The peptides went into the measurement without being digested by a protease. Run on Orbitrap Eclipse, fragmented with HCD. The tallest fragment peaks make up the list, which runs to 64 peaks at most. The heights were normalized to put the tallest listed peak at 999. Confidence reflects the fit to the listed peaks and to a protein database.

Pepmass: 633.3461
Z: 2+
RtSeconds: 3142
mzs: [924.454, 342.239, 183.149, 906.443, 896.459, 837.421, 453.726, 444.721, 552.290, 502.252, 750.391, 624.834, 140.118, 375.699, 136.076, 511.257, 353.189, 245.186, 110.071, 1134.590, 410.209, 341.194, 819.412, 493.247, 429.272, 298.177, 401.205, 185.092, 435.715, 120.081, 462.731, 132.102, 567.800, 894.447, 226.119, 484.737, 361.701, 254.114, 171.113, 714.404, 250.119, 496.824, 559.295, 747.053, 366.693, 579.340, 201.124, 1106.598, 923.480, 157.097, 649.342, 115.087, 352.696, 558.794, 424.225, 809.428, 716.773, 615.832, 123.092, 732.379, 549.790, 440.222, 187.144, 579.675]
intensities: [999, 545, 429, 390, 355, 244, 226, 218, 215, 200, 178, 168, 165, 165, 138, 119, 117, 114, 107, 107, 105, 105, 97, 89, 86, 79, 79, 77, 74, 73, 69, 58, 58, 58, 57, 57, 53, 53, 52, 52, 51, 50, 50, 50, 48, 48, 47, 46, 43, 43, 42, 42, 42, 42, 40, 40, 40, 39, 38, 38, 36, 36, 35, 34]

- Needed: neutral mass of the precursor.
  Neutral mass = 2 × (m/z − 1.00728) = 1264.678 Da.

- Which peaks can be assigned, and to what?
  132.102 → y1+
245.186 → y2+
342.239 → y3+
429.272 → y4+
714.404 → y7+
185.092 → b2+
341.194 → b3+
552.290 → b5+
649.342 → b6+
750.391 → b7+
375.699 → b7++
837.421 → b8+
924.454 → b9+
462.731 → b9++
511.257 → b10++
1134.590 → b11+
567.800 → b11++
732.379 → b7-H2O+
366.693 → b7-H2O++
819.412 → b8-H2O+
410.209 → b8-H2O++
906.443 → b9-H2O+
453.726 → b9-H2O++
502.252 → b10-H2O++
558.794 → b11-H2O++
157.097 → a2+
809.428 → a8+
896.459 → a9+
1106.598 → a11+
624.834 → parent-NH3++
298.177 → internal-SPL
559.295 → b11-H2O++ iso1

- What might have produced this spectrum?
  SPRPNPTSSPLL (99%)

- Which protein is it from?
  Lysine-specific demethylase 5C (KDM5C, P41229), residues 1222 to 1233.

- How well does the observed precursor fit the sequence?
  The error is +0.1 ppm relative to the theoretical m/z of 633.3461.

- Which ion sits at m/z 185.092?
  The identity of the m/z 185.092 peak is b2+: the first 2 residues (SP), charge 1+.

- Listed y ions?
  y1, y2, y3, y4 and y7.